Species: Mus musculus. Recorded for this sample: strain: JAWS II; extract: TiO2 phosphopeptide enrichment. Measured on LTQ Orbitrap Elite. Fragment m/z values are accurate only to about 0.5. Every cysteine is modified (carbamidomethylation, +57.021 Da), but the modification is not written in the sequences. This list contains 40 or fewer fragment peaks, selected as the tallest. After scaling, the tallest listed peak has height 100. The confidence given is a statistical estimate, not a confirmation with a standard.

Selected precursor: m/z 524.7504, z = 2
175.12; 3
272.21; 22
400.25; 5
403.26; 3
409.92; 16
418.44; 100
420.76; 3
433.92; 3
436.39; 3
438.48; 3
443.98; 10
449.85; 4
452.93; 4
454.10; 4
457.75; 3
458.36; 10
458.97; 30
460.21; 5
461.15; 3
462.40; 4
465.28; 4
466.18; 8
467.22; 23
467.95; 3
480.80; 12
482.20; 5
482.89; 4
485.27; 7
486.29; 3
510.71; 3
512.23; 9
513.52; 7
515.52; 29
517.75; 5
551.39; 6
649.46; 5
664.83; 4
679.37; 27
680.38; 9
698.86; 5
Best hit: DRPLS(ph)PQR [0.65]; DQRPLS(ph)PR [0.30]
Labelled peaks (first sequence):
175.12 → y1
272.21 → b2
400.25 → y3
418.44 → y7-H3PO4^2
458.36 → y7-H2O^2
465.28 → b4-NH3
467.22 → y7^2
551.39 → b5-H3PO4
649.46 → b5
679.37 → y6-H3PO4
680.38 → y5